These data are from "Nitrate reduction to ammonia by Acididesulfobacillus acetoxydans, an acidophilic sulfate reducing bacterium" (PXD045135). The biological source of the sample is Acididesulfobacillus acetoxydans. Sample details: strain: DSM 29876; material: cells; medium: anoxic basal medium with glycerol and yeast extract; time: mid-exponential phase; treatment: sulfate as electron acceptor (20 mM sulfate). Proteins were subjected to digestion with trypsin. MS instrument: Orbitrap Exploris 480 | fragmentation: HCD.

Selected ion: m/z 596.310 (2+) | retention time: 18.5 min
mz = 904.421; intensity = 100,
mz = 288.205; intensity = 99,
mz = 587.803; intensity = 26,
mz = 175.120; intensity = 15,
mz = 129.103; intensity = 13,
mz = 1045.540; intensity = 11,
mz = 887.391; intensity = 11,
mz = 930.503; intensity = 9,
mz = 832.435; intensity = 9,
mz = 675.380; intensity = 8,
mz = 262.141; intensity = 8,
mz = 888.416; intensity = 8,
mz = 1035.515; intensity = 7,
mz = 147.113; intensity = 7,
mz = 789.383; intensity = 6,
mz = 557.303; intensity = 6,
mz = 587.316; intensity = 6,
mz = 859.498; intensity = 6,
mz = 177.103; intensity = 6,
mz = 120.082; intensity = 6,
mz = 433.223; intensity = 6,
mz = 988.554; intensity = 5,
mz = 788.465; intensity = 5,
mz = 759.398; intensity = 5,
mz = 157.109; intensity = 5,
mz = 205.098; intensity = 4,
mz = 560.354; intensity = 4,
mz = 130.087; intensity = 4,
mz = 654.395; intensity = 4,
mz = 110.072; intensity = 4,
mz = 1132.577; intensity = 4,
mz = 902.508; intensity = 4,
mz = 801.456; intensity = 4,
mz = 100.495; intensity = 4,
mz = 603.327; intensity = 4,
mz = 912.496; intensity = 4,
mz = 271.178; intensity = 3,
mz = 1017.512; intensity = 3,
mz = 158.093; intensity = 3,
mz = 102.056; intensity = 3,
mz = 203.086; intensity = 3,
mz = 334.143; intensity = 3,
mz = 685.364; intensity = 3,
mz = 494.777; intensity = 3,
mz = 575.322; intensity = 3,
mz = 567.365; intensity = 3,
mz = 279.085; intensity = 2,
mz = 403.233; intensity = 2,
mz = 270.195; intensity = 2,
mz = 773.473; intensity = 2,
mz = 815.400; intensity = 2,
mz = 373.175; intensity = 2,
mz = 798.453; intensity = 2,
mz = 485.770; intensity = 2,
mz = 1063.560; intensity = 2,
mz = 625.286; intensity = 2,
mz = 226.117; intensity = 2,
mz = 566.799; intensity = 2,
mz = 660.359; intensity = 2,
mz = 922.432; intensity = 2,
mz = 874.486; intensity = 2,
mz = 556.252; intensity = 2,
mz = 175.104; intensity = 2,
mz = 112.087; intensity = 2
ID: RFEGIGEDLR - secure
Molecular formula: C51H82N16O17 | Theoretical neutral mass: 1190.6044 Da | Explained intensity: 60% | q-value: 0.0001 | Protein's organism: Acididesulfobacillus acetoxydans | Observed mass: 1190.605 Da | Order not fixed by the main ion series: F2-E3, G4-I5, G6-E7
Marked peaks: 102.056 (Imm-E) | 112.087 (Imm-R-NH3) | 120.082 (Imm-F) | 157.109 (y1-H2O) | 158.093 (y1-NH3) | 175.120 (y1) | 271.178 (y2-NH3) | 288.205 (y2) | 334.143 (int FEG) | 403.233 (y3) | 433.223 (b3) | 587.803 (precursor-NH3²⁺) | 603.327 (b5) | 759.398 (y7) | 887.391 (b8-NH3) | 904.421 (b8) | 1017.512 (b9) | 1035.515 (y9)
Likely co-fragmented peptide: RLPTVSFEDK, charge 2, m/z 596.32; its peaks: 147.113 (y1) | 262.141 (y2) | 270.195 (b2) | 567.365 (b5) | 625.286 (y5) | 654.395 (b6) | 1045.540 (b9)